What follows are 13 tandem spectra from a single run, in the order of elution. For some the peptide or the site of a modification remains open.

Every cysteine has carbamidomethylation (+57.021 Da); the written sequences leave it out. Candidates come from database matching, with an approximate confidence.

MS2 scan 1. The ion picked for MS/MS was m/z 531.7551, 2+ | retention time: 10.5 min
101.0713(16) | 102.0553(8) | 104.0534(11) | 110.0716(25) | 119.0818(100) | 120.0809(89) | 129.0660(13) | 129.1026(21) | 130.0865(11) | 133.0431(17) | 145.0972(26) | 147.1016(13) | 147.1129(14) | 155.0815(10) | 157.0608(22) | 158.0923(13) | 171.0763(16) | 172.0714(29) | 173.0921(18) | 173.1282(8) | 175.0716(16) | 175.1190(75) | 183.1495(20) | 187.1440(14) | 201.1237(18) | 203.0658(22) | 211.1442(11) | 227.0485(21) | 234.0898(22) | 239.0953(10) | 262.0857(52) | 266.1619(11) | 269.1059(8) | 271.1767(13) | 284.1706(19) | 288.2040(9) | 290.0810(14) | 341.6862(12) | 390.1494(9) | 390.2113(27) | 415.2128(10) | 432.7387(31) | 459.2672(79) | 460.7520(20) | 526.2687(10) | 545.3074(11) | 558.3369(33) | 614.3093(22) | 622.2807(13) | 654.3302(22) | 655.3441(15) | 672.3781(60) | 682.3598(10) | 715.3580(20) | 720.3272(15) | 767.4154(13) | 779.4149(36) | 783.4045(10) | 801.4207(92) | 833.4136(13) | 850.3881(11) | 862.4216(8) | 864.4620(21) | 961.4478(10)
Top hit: TCENVGNLR
Posterior probability: 99%
Precursor neutral mass: 1061.496 Da
Stretches of unproven order: G6-N7
Identified fragments: imm(E) at 102.0553 | imm(C(cam)) at 133.0431 | y1-NH3 at 158.0923 | y1 at 175.1190 | a2 at 234.0898 | b2 at 262.0857 | y2-NH3 at 271.1767 | y2 at 288.2040 | y4 at 459.2672 | y5 at 558.3369 | y6 at 672.3781 | y7-H2O at 783.4045 | y7 at 801.4207 | y8 at 961.4478

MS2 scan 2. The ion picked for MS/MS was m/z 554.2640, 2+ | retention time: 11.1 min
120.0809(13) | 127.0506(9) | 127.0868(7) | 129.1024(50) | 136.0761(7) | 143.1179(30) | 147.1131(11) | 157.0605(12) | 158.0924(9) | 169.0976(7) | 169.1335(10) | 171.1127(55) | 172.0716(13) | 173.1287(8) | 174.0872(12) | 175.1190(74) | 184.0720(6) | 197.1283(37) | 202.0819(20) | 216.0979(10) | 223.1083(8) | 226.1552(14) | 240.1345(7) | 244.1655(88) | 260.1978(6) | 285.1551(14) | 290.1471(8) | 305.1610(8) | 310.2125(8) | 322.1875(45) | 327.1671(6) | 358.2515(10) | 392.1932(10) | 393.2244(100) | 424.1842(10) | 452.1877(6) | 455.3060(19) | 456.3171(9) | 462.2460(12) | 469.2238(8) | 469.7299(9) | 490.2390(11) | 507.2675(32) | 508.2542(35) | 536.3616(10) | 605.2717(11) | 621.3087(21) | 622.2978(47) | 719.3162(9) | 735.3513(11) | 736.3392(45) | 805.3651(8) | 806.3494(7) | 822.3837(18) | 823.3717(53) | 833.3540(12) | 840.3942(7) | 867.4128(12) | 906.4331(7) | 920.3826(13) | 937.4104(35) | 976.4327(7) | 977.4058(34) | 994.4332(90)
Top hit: LGNSNNN[Deamidated]AFR
Posterior probability: 45%
Could also be: LGNSNN[Deamidated]NAFR, probability 40%; LGNSN[Deamidated]NNAFR, probability 10%
Positional isomers that this scan does not fully resolve.
Precursor neutral mass: 1106.513 Da
Identified fragments (top candidate): imm(F) at 120.0809 | a2 at 143.1179 | y1-NH3 at 158.0924 | b2 at 171.1127 | internal GN at 172.0716 | internal NS-CO at 174.0872 | y1 at 175.1190 | internal NS-H2O at 184.0720 | internal NS at 202.0819 | b3 at 285.1551 | y2-NH3 at 305.1610 | y2 at 322.1875 | y3 at 393.2244 | y4-H2O at 490.2390 | y4 at 508.2542 | y5-NH3 at 605.2717 | y5 at 622.2978 | y6-NH3 at 719.3162 | y6 at 736.3392 | y7-H2O at 805.3651 | y7-NH3 at 806.3494 | y7 at 823.3717 | y8-NH3 at 920.3826 | y8 at 937.4104 | y9-H2O at 976.4327 | y9-NH3 at 977.4058 | y9 at 994.4332

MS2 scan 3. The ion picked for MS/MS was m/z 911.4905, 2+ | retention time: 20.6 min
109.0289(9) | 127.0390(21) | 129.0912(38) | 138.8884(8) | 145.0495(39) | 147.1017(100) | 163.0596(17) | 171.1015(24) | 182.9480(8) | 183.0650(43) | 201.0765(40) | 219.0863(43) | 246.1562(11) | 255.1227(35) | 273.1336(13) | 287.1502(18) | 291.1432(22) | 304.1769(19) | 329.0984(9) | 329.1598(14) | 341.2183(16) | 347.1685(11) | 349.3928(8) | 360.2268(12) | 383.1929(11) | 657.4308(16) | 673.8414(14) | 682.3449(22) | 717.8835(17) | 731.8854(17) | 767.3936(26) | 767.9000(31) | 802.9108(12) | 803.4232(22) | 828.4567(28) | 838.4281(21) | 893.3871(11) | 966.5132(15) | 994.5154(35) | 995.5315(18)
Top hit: FRPIGGGATHPAGSGVAAAK
Posterior probability: 85%
Precursor neutral mass: 1820.966 Da
Stretches of unproven order: F1-R2, P3-H10, P11-G15
Identified fragments: b2-NH3 at 287.1502 | b2 at 304.1769 | y4 at 360.2268 | b15-NH3^2+ at 673.8414 | b15^2+ at 682.3449 | b16^2+ at 731.8854 | b17^2+ at 767.3936 | b17^2+ isotope at 767.9000 | b18^2+ at 802.9108 | y10 at 828.4567 | b19^2+ at 838.4281 | b10 at 994.5154

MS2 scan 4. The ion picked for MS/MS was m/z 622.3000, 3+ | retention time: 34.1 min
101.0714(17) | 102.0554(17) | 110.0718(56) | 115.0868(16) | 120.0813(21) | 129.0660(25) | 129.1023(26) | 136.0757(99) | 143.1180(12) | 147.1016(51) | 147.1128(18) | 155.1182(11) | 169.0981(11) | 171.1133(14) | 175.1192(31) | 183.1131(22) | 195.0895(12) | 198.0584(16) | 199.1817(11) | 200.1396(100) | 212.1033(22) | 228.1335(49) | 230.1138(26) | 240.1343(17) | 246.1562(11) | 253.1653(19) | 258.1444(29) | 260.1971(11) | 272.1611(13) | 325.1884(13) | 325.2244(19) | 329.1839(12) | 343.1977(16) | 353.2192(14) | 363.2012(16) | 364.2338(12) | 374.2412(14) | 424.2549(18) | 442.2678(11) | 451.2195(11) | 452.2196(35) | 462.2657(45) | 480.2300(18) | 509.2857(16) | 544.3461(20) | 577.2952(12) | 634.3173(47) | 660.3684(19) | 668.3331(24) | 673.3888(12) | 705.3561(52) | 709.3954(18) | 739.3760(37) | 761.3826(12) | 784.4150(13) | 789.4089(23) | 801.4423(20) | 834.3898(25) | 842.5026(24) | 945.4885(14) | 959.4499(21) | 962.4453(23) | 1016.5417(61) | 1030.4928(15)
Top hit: LRPGEDAYGAEAGDVSTR selected as M+1
Posterior probability: 99%
Precursor neutral mass: 1863.878 Da (M+1 peak)
Stretches of unproven order: L1-D6, S16-T17
Identified fragments: imm(E) at 102.0554 | imm(Y) at 136.0757 | y1 at 175.1192 | b2-NH3 at 253.1653 | y3 at 363.2012 | y4 at 462.2657 | b9^2+ at 480.2300 | y5 at 577.2952 | y6 at 634.3173 | b6 at 668.3331 | y7 at 705.3561 | b7 at 739.3760 | y8 at 834.3898 | b9 at 959.4499 | y10 at 962.4453 | b10 at 1030.4928

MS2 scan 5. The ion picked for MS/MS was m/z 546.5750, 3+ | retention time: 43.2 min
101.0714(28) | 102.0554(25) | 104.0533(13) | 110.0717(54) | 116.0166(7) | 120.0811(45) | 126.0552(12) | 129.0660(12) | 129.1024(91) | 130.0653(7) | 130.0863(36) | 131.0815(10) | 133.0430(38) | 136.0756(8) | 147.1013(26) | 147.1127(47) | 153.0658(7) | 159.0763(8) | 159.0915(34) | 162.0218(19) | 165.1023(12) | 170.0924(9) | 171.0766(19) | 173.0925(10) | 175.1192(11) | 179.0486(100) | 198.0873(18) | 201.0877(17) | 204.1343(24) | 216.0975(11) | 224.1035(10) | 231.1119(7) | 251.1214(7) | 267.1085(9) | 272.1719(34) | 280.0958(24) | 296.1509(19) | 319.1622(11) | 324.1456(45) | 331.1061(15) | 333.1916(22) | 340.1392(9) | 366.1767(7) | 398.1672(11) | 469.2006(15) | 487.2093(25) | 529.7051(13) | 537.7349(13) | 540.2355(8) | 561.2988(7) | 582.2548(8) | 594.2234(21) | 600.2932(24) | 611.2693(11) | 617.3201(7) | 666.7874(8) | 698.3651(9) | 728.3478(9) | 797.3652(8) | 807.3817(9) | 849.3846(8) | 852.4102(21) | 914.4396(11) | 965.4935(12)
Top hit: QSAEFCSEHEVWK selected as M+1
Posterior probability: 99%
Precursor neutral mass: 1636.703 Da (M+1 peak)
Stretches of unproven order: Q1-S2, A3-E4, S7-E8, E10-V11
Identified fragments: a1 at 101.0714 | imm(E) at 102.0554 | imm(H) at 110.0717 | imm(F) at 120.0811 | y1-H2O at 129.1024 | y1-NH3 at 130.0863 | imm(C(cam)) at 133.0430 | y1 at 147.1127 | imm(W) at 159.0915 | b2-H2O at 198.0873 | b2 at 216.0975 | y2 at 333.1916 | internal HEV at 366.1767 | b4-H2O at 398.1672 | b9-H2O^2+ at 529.7051 | y8^2+ at 537.7349 | precursor-H2O^3+ at 540.2355 | y4 at 561.2988 | b10-H2O^2+ at 594.2234 | y9^2+ at 611.2693 | y10-H2O^2+ at 666.7874 | y5 at 698.3651 | y7 at 914.4396

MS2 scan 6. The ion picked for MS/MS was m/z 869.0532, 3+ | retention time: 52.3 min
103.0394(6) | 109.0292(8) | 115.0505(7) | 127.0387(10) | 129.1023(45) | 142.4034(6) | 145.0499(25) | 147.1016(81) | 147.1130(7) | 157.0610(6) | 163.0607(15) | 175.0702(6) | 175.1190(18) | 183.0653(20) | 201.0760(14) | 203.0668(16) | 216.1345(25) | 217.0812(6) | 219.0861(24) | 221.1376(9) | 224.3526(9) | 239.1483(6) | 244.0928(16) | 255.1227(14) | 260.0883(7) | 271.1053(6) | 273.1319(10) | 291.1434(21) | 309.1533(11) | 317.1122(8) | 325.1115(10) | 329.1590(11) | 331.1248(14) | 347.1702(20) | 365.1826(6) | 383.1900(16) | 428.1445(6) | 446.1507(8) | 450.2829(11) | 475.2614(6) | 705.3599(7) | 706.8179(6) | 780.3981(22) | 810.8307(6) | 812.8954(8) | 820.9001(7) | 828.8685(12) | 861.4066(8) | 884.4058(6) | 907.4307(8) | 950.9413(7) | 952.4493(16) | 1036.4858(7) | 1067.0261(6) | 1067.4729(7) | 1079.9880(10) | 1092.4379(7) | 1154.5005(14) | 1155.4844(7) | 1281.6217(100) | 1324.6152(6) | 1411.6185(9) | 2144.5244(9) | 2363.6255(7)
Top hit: SDGGESATSGVSGTSGLSDGDGTGDFKR selected as M+1
Posterior probability: 99%
Precursor neutral mass: 2604.138 Da (M+1 peak)
Stretches of unproven order: S1-D2, A7-V11, S12-G13, G16-L17, G20-D21, G22-D25, F26-K27
Identified fragments: a2 at 175.0702 | y1 at 175.1190 | b2 at 203.0668 | internal GGE at 244.0928 | b3 at 260.0883 | b4 at 317.1122 | internal GGES at 331.1248 | b5-H2O at 428.1445 | b5 at 446.1507 | y3 at 450.2829 | y6-H2O at 705.3599 | y7 at 780.3981 | y17^2+ at 828.8685 | y9 at 952.4493 | y22^2+ at 1036.4858 | y10 at 1067.4729 | y23^2+ at 1079.9880 | b13 at 1092.4379 | y11 at 1154.5005 | y13 at 1324.6152 | y14 at 1411.6185

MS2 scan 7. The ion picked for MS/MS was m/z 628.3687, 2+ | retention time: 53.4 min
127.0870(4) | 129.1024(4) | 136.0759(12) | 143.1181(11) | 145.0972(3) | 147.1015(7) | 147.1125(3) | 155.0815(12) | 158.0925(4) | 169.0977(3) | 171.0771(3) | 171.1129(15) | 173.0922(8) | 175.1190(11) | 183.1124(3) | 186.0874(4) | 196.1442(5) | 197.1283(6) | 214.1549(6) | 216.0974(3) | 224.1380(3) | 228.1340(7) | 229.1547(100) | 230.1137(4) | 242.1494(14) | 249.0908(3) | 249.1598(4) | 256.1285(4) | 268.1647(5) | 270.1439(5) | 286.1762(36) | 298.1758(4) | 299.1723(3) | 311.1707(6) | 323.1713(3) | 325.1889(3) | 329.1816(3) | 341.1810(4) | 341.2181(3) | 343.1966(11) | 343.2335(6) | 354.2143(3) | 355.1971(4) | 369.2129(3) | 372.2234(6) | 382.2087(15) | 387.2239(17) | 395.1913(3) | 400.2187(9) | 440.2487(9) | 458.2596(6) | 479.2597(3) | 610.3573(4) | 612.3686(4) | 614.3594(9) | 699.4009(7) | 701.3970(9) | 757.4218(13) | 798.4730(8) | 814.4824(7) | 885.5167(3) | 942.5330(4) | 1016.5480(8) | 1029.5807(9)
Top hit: AVTSVVSPATPVK
Posterior probability: 99%
Precursor neutral mass: 1254.723 Da
Stretches of unproven order: A1-V2, T3-V5, P8-T10, P11-V12
Identified fragments: y1-H2O at 129.1024 | a2 at 143.1181 | y1 at 147.1125 | b2 at 171.1129 | y2-NH3 at 229.1547 | internal SPA at 256.1285 | internal SVV-H2O at 268.1647 | internal PAT at 270.1439 | internal SVV at 286.1762 | y6-NH3^2+ at 298.1758 | b4-H2O at 341.1810 | y3 at 343.2335 | internal VSPA at 355.1971 | internal ATPV at 369.2129 | internal VTSV at 387.2239 | b5-H2O at 440.2487 | b5 at 458.2596 | y6 at 612.3686 | y7 at 699.4009 | y8 at 798.4730

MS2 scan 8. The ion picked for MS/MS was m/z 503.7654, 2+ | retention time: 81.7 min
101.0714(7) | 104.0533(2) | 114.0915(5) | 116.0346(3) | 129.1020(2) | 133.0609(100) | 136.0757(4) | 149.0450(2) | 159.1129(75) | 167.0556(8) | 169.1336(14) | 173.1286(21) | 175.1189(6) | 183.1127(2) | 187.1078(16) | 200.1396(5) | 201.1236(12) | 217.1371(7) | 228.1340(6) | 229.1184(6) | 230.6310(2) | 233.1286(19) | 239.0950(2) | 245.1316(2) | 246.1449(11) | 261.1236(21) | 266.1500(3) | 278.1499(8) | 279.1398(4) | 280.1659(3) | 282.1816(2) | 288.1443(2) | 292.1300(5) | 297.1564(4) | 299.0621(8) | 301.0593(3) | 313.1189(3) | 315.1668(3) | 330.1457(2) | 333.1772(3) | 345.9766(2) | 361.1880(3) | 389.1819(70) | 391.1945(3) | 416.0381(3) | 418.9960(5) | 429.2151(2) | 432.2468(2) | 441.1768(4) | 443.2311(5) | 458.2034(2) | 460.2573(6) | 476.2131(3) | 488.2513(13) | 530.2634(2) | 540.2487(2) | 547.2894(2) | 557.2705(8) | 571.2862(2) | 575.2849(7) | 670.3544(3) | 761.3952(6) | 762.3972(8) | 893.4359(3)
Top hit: unassigned
Precursor neutral mass: 1005.516 Da

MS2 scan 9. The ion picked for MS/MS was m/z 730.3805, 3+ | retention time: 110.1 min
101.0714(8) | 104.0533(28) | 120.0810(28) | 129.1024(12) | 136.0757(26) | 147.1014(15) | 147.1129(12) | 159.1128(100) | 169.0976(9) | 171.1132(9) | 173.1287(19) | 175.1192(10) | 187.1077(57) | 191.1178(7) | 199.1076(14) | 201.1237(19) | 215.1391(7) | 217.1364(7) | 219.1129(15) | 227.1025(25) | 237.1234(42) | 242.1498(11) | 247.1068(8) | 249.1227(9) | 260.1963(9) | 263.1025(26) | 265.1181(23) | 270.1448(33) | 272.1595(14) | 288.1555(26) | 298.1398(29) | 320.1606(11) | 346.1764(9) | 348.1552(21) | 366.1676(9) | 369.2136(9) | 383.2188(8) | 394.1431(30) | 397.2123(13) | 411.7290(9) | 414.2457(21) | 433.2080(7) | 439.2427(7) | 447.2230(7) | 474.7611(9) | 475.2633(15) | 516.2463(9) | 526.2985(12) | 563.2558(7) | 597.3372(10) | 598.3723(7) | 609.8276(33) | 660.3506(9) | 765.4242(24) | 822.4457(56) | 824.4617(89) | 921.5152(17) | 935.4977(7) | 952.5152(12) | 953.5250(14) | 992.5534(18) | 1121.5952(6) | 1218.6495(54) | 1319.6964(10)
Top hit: SVTYTVAFTPEAVGPAAHELK selected as M+1
Posterior probability: 99%
Precursor neutral mass: 2188.120 Da (M+1 peak)
Stretches of unproven order: S1-V2, Y4-F8, P15-A16, H18-E19
Identified fragments: imm(F) at 120.0810 | y1-H2O at 129.1024 | imm(Y) at 136.0757 | y1 at 147.1129 | a2 at 159.1128 | b2-H2O at 169.0976 | internal VA at 171.1132 | internal VT-CO at 173.1287 | b2 at 187.1077 | internal AF-CO at 191.1178 | internal TP at 199.1076 | internal VT at 201.1237 | internal AF at 219.1129 | internal PE at 227.1025 | internal TY-CO at 237.1234 | internal TY-H2O at 247.1068 | internal FT at 249.1227 | y2 at 260.1963 | internal TY at 265.1181 | b3-H2O at 270.1448 | internal TVA at 272.1595 | b3 at 288.1555 | internal PEA at 298.1398 | internal AFT at 320.1606 | internal FTP at 346.1764 | internal TYT-H2O at 348.1552 | internal TYT at 366.1676 | y7^2+ at 383.2188 | y8^2+ at 411.7290 | b4-H2O at 433.2080 | y4 at 526.2985 | y5 at 597.3372 | y12^2+ at 609.8276 | y13^2+ at 660.3506 | y7 at 765.4242 | y8 at 822.4457 | y9 at 921.5152 | y10 at 992.5534 | y11 at 1121.5952 | y12 at 1218.6495 | y13 at 1319.6964

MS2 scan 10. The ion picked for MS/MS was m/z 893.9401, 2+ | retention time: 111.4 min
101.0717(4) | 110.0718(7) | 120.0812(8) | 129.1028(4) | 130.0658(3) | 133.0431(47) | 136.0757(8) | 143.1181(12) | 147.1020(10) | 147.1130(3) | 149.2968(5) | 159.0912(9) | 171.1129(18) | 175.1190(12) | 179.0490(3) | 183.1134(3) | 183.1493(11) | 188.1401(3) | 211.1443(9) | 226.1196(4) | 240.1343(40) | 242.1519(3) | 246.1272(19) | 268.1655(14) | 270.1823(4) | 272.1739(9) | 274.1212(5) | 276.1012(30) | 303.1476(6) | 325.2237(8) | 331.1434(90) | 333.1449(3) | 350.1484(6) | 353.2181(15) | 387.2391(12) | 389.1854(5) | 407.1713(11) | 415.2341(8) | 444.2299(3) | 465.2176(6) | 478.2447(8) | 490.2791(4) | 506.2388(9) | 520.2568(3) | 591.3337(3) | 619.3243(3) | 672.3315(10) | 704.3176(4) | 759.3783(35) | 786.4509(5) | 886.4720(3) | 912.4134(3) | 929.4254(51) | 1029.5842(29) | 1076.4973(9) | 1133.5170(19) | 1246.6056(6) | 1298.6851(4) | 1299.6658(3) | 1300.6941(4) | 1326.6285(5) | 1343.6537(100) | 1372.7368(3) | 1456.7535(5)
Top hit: AVCIPLGFPQGTNCPR
Posterior probability: 99%
Precursor neutral mass: 1785.866 Da
Stretches of unproven order: A1-V2, P9-Q10, G11-C14
Identified fragments: imm(Q) at 101.0717 | imm(F) at 120.0812 | imm(C(cam)) at 133.0431 | a2 at 143.1181 | b2 at 171.1129 | y1 at 175.1190 | internal IP-CO at 183.1493 | internal IP at 211.1443 | internal PQ at 226.1196 | internal CI-CO at 246.1272 | internal PLG at 268.1655 | y2 at 272.1739 | internal CI at 274.1212 | a3 at 303.1476 | b3 at 331.1434 | internal PLGF at 415.2341 | b4 at 444.2299 | y8^2+ at 465.2176 | y12^2+ at 672.3315 | y6 at 704.3176 | y8-NH3 at 912.4134 | y8 at 929.4254 | y9 at 1076.4973 | y10 at 1133.5170 | y11 at 1246.6056 | y12-NH3 at 1326.6285 | y12 at 1343.6537 | y13 at 1456.7535

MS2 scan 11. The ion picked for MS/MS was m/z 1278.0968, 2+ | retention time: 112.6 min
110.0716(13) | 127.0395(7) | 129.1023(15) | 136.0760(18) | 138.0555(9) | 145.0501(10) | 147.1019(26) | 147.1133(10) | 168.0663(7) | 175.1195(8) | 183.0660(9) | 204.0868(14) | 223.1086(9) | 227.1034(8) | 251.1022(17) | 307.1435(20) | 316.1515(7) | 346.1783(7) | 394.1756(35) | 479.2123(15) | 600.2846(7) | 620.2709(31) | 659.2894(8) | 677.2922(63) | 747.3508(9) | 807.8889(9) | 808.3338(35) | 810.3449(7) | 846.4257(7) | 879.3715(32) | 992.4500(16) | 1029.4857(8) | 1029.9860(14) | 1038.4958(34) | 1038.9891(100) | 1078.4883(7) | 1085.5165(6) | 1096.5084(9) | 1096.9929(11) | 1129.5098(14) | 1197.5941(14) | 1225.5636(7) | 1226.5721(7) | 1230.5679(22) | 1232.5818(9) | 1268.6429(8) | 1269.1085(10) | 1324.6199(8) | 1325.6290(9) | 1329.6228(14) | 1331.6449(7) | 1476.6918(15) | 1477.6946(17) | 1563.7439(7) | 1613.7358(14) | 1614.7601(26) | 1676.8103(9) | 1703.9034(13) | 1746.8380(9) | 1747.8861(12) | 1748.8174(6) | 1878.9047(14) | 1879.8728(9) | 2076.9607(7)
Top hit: YSIDPTTYHFVTHLAMGPESCK selected as M+1
Posterior probability: 99%
Precursor neutral mass: 2554.179 Da (M+1 peak)
Stretches of unproven order: Y1-S2, I3-D4, P5-Y8, P18-E19
Identified fragments: imm(H) at 110.0716 | y1-H2O at 129.1023 | imm(Y) at 136.0760 | y1 at 147.1133 | a2 at 223.1086 | internal PE at 227.1034 | b2 at 251.1022 | y2 at 307.1435 | internal SID at 316.1515 | b3-H2O at 346.1783 | y3 at 394.1756 | b4 at 479.2123 | y5 at 620.2709 | y6-H2O at 659.2894 | y6 at 677.2922 | internal PTTYHF at 747.3508 | y7 at 808.3338 | y8 at 879.3715 | y9 at 992.4500 | y18-H2O^2+ at 1029.4857 | y18-NH3^2+ at 1029.9860 | y18^2+ at 1038.4958 | y18^2+ isotope at 1038.9891 | b9 at 1078.4883 | y10 at 1129.5098 | b10 at 1225.5636 | b10 isotope at 1226.5721 | y11 at 1230.5679 | b11 at 1324.6199 | b11 isotope at 1325.6290 | y12 at 1329.6228 | y13 at 1476.6918 | y13 isotope at 1477.6946 | y14 at 1613.7358 | b15 at 1746.8380

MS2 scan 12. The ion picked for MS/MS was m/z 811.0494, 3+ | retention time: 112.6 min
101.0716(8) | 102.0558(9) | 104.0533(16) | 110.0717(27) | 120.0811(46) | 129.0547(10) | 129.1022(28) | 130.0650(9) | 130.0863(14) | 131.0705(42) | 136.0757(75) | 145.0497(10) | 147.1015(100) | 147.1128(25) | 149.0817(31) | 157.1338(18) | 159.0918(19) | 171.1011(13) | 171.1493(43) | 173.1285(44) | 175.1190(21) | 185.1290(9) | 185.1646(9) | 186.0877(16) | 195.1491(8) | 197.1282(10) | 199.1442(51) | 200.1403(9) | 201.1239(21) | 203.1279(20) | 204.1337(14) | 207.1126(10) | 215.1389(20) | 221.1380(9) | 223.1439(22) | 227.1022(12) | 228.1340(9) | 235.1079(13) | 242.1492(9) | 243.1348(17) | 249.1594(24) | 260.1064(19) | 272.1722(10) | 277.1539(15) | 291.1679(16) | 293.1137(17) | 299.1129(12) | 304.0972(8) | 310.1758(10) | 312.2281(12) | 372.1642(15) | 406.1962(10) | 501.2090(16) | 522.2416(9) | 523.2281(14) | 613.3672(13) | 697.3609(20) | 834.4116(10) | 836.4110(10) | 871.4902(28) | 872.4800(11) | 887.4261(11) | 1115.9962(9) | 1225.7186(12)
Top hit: VVIYELANADDFDMHYQSATK selected as M+1
Posterior probability: 75%
Precursor neutral mass: 2430.126 Da (M+1 peak)
Identified fragments: imm(Q) at 101.0716 | imm(E) at 102.0558 | imm(M) at 104.0533 | imm(H) at 110.0717 | imm(F) at 120.0811 | y1-H2O at 129.1022 | y1-NH3 at 130.0863 | imm(Y) at 136.0757 | y1 at 147.1128 | a2 at 171.1493 | b2 at 199.1442 | b3 at 312.2281 | internal IYE at 406.1962 | y7 at 834.4116

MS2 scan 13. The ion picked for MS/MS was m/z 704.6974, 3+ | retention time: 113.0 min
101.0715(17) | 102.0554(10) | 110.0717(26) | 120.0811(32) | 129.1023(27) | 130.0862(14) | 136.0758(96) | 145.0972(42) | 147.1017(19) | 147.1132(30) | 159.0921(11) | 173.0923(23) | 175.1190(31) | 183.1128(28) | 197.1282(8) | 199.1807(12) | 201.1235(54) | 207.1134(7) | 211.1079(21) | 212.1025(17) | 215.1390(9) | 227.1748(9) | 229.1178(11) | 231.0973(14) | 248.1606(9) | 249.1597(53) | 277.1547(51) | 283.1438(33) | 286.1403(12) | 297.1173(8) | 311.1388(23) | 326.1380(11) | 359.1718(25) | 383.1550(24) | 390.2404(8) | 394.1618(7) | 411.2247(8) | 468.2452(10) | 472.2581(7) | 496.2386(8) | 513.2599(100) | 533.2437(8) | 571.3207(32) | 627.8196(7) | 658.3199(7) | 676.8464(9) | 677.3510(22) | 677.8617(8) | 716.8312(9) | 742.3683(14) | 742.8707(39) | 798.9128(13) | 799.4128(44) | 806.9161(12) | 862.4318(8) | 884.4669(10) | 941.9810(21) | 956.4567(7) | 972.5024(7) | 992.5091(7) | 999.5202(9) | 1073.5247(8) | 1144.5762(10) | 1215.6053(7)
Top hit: LYIITEYAANGNLHDYIK selected as M+1
Posterior probability: 80%
Precursor neutral mass: 2111.070 Da (M+1 peak)
Identified fragments: imm(E) at 102.0554 | imm(H) at 110.0717 | y1-H2O at 129.1023 | y1-NH3 at 130.0862 | imm(Y) at 136.0758 | y1 at 147.1132 | a2 at 249.1597 | b2 at 277.1547 | b3 at 390.2404 | internal TEY at 394.1618 | y5-NH3 at 658.3199 | y7-H2O at 884.4669 | y17^2+ at 999.5202 | y9 at 1073.5247 | y10 at 1144.5762 | y11 at 1215.6053

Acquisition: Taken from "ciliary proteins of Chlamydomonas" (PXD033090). Sample origin: Chlamydomonas reinhardtii. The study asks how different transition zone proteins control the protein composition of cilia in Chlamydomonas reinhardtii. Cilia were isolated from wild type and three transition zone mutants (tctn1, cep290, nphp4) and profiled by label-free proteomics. Digestion enzyme: trypsin. Tandem mass spectra were obtained on Q Exactive HF by means of HCD fragmentation.